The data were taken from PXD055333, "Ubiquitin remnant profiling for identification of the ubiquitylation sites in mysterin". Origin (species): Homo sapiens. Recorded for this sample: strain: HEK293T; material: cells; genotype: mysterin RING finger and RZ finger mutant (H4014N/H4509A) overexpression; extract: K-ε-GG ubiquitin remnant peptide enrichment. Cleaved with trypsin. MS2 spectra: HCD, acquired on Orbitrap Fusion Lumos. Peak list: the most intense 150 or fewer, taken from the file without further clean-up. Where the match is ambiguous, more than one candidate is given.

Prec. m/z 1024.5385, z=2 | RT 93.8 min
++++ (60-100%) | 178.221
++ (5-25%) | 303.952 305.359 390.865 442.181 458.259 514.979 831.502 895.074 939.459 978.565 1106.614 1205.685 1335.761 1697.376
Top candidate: DIINEEEVQFLK[GG]TLSR (confidence 90%)
Elemental formula: C89H146N24O31 | Share of listed intensity explained: 21% | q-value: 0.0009 | From protein: Alanine--tRNA ligase, cytoplasmic (AARS1, P49588) | Protein positions: 373-388 | Observed mass: 2047.062 Da | Order taken from the database: D1-E7, L11-R16
Ion assignments:
831.502  y6
978.565  y7
1106.614  y8
1205.685  y9